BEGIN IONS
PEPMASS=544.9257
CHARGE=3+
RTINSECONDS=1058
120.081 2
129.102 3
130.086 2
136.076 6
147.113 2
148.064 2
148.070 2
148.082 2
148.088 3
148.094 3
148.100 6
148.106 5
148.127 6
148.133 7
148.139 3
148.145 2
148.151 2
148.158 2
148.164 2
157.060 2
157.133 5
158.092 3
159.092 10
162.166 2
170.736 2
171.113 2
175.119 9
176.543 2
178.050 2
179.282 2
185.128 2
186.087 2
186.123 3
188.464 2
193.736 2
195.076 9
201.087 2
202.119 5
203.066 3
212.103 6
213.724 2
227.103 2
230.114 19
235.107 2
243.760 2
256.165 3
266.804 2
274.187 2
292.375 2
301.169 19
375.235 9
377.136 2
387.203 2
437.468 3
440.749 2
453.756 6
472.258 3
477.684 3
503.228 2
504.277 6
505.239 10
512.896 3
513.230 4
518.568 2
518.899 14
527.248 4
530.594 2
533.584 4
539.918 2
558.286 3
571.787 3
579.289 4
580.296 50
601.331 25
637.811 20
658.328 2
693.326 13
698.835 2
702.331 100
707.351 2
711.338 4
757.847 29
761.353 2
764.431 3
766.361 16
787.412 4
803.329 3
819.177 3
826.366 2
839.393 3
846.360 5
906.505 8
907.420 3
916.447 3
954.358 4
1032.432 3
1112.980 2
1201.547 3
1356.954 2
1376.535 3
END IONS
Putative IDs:
1) TQEDSREWPETVR, secure
Mods: none
Calculated monoisotopic mass: 1631.7540 Da
Precursor error: +0.8 ppm
Matched intensity: 60%
Bonds covered: 11 of 12
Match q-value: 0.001
Protein: Riboflavin biosynthesis protein RibD (ribD, P25539)
Organism: Escherichia coli
Precursor neutral mass: 1631.755 Da
Explained peaks:
y11++ 702.331
y9++ 580.296
y12-NH3++ 757.847
y5 601.331
y10++ 637.811
y5++ 301.169
b2 230.114
y12++ 766.361
y11-H2O++ 693.326
imm(W) 159.092
y1 175.119
y3 375.235
y4 504.277
b2-H2O 212.103
a2 202.119
b7 846.360
y6 787.412
y7 916.447
internal-DS 203.066
b8 1032.432
y9-NH3++ 571.787
y1-NH3 158.092
y2 274.187
internal-PE 227.103

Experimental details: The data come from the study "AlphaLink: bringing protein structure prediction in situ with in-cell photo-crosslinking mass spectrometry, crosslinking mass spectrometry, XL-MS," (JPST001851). The material is from Escherichia coli. Protein cleavage by trypsin. MS used: Orbitrap Fusion Lumos.